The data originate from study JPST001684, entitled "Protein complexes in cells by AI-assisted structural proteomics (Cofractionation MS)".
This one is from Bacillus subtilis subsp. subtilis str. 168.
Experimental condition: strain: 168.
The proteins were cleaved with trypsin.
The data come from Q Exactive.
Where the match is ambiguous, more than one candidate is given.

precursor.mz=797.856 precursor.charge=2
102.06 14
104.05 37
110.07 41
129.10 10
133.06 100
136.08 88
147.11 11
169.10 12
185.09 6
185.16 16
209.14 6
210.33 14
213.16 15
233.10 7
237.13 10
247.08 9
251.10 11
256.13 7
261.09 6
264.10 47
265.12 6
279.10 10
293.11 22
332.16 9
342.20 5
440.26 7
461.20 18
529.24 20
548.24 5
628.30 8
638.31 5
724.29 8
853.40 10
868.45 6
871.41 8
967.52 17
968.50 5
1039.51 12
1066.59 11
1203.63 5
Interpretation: VLEANGAESPAYEMN
ID confidence: high, 90%
Competing matches: -
Calculated mass: 1593.6981 Da; Bond coverage: 6 of 14; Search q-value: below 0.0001; From protein: Uncharacterized protein YppF (yppF, P50834); Taxon: Bacillus subtilis; Measured neutral mass: 1593.697 Da; Stretches of unproven order: V1-L2, A4-S9, P10-A11, Y12-E13
Ions assigned:
133.06  y1
264.10  y2
724.29  y6
213.16  b2
342.20  b3
871.41  b9
1039.51  b11
247.08  y2-NH3
638.31  b7-NH3
853.40  b9-H2O
185.16  a2
169.10  PA internal
185.09  SP internal
233.10  EM-CO internal
256.13  SPA internal
261.09  EM internal
265.12  YE-CO internal
293.11  YE internal
332.16  PAY internal
461.20  PAYE internal
102.06  imm. E
104.05  imm. M
136.08  imm. Y